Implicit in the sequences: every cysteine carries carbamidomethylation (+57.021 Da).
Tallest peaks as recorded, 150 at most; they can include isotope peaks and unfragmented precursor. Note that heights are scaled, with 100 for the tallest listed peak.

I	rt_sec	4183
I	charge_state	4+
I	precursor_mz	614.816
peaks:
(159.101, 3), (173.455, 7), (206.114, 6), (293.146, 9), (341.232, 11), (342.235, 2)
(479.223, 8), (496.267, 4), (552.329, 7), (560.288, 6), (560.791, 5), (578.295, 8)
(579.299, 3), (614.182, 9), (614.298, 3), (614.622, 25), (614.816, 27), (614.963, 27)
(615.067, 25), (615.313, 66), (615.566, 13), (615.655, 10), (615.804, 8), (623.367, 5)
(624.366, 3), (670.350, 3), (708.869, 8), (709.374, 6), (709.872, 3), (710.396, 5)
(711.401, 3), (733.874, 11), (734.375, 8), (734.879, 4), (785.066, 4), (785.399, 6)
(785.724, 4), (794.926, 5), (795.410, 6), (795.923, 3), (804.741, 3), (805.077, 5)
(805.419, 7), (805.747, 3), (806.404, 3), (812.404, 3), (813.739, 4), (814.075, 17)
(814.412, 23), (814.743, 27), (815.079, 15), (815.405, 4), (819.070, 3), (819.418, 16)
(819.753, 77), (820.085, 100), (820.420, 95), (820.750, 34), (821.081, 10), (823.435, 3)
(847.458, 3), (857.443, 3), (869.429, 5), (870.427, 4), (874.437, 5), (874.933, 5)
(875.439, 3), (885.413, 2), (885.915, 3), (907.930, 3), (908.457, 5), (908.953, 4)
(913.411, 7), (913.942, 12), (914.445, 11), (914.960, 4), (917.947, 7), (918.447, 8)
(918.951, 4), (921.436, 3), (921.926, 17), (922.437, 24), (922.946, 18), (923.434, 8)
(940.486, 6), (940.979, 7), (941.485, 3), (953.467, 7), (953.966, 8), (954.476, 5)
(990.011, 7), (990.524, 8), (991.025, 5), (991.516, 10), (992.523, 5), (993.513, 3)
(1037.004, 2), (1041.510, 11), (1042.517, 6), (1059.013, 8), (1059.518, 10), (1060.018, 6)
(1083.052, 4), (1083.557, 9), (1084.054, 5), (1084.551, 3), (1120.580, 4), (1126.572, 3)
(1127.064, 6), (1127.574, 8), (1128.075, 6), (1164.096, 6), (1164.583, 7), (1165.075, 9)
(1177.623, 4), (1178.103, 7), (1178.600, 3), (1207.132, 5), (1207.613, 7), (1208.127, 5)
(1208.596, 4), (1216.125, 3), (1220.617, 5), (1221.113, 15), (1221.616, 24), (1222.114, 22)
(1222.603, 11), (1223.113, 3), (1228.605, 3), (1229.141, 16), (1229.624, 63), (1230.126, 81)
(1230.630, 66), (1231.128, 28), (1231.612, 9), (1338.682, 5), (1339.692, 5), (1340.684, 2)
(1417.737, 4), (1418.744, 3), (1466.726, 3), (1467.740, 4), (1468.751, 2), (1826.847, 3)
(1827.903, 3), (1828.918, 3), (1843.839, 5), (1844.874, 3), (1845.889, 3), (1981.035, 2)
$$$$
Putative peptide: STSWVHPGTASPIQSGHSAGPGLPK, 0.99
Modified residues: none
Chemical formula: C108H166N32O34
Calculated monoisotopic mass: 2455.2244 Da
Intensity explained: 30%
Cleavages seen: 16 of 24
Marked peaks: 206.114 c2, 293.146 c3, 341.232 z3, 342.235 z3 isotope, 479.223 c4, 552.329 z6, 560.288 z12^2+, 560.791 z12^2+ isotope, 578.295 c5, 579.299 c5 isotope, 614.816 precursor^4+, 615.067 precursor^4+ isotope, 615.313 precursor^4+ 2nd isotope, 615.566 precursor^4+ 3rd isotope, 623.367 z7, 624.366 z7 isotope, 708.869 z15^2+, 709.374 z15^2+ isotope, 709.872 z15^2+ 2nd isotope, 710.396 z8, 711.401 z8+H, 733.874 c14^2+, 734.375 c14^2+ isotope, 734.879 c14^2+ 2nd isotope, 785.066 z24^3+, 785.399 z24^3+ isotope, 794.926 z17^2+, 819.418 precursor^3+, 823.435 z18^2+, 847.458 z9, 869.429 c8, 870.427 c8 isotope, 874.437 c17^2+, 874.933 c17^2+ isotope, 875.439 c17^2+ 2nd isotope, 917.947 c18^2+, 918.447 c18^2+ isotope, 918.951 c18^2+ 2nd isotope, 940.486 z20^2+, 953.467 c19^2+, 953.966 c19^2+ isotope, 990.011 z21^2+, 991.516 z11, 992.523 z11+H, 1041.510 c10, 1042.517 c10 isotope, 1059.013 c22^2+, 1059.518 c22^2+ isotope, 1060.018 c22^2+ 2nd isotope, 1083.052 z22^2+, 1083.557 z22^2+ isotope, 1084.054 z22^2+ 2nd isotope, 1084.551 z22^2+ 3rd isotope, 1120.580 z12+H, 1126.572 z23^2+, 1127.064 z23^2+ isotope, 1127.574 z23^2+ 2nd isotope, 1128.075 z23^2+ 3rd isotope, 1164.096 c24^2+, 1338.682 c13, 1339.692 c13 isotope, 1466.726 c14, 1467.740 c14 isotope, 1468.751 c14 2nd isotope

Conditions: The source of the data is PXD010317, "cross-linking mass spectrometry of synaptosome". This sample is of Mus musculus origin. Sample details: run type: fraction series; strain: C57BL/6; material: cerebellum; extract: synaptosome fraction; treatment: DSSO cross-linking; fraction: SCX fraction 17. The protease used was trypsin. Precursors were fragmented using ETD; instrument: LTQ Orbitrap Elite.